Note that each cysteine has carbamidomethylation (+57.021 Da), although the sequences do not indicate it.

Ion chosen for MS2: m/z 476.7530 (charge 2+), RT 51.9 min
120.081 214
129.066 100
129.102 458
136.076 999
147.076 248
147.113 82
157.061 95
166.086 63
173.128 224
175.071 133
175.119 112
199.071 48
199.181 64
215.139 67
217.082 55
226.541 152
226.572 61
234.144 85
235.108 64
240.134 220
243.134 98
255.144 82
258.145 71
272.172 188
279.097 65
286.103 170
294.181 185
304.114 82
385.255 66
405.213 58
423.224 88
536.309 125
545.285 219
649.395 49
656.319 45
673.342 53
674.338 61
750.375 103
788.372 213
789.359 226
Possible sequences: {"SSEIIEKF": 0.99}
Mods: none
Elemental formula: C43H69N9O15
Theoretical neutral mass: 951.4913 Da
Backbone bonds with an ion: 6 of 7
Protein's organism: Fervidobacterium changbaicum
Measured neutral mass: 951.491 Da
Termini: one end was not made by the enzyme
Peaks accounted for:
* 120.08 = F immonium
* 147.08 = a2
* 157.06 = b2-18
* 166.09 = y1
* 175.07 = b2
* 286.10 = b3-18
* 294.18 = y2
* 304.11 = b3
* 405.21 = y3-18
* 423.22 = y3
* 536.31 = y4
* 649.40 = y5

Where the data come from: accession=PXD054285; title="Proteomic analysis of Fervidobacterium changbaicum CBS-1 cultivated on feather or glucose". In terms of species, the sample is from Fervidobacterium changbaicum. Sample conditions: strain: CBS-1; genome: CP026721. Protease for the digest: trypsin. MS/MS acquired on Orbitrap Exploris 480.